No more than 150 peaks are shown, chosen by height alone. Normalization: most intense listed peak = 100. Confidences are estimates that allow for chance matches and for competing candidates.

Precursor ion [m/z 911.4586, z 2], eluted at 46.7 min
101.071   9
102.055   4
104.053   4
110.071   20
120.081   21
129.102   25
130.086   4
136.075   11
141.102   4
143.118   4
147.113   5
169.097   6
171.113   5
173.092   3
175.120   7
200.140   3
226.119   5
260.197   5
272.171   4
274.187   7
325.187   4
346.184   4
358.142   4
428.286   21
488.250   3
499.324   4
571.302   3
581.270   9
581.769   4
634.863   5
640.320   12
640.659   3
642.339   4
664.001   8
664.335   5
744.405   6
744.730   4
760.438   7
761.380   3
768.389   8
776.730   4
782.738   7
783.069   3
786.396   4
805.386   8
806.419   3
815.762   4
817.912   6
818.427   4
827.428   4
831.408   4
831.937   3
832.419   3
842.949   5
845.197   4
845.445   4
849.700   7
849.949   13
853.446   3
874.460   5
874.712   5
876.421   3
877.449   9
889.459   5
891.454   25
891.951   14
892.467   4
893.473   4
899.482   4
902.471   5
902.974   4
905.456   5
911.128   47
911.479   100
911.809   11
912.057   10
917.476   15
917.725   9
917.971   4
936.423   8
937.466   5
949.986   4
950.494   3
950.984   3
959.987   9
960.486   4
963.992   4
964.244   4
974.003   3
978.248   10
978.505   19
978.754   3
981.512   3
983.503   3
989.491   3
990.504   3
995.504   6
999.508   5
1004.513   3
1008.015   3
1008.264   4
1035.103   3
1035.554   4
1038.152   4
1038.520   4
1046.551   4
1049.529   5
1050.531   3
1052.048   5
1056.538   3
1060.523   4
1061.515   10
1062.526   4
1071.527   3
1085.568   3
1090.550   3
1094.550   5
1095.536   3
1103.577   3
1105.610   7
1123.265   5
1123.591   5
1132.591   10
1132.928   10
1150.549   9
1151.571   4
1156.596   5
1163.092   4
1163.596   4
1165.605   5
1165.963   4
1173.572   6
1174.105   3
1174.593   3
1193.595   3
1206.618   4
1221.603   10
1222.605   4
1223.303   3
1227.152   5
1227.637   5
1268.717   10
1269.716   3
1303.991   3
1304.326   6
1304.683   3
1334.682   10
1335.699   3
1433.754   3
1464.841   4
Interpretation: YPQVLATLMGPDFDVR (prob. 90%)
Explained intensity: 13%
Organism: Akkermansia muciniphila
Ions assigned:
101.071: imm(Q)
104.053: imm(M)
120.081: imm(F)
136.075: imm(Y)
175.120: y1
274.187: y2
488.250: b4
805.386: y7
902.471: parent-H2O(2+)
902.974: parent-H2O(2+) isotope
936.423: y8
1049.529: y9
1050.531: y9 isotope
1056.538: b10-H2O
1150.549: y10
1221.603: y11
1222.605: y11 isotope
1334.682: y12
1433.754: y13

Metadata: Sample: Akkermansia muciniphila ATCC BAA-835. The sample: strain: MucT (ATCC BAA-835); material: cells; medium: basal medium; treatment: vehicle control; time: 21 h. Proteins were cut into peptides with trypsin. How were the spectra acquired? On Orbitrap Exploris 480, using HCD.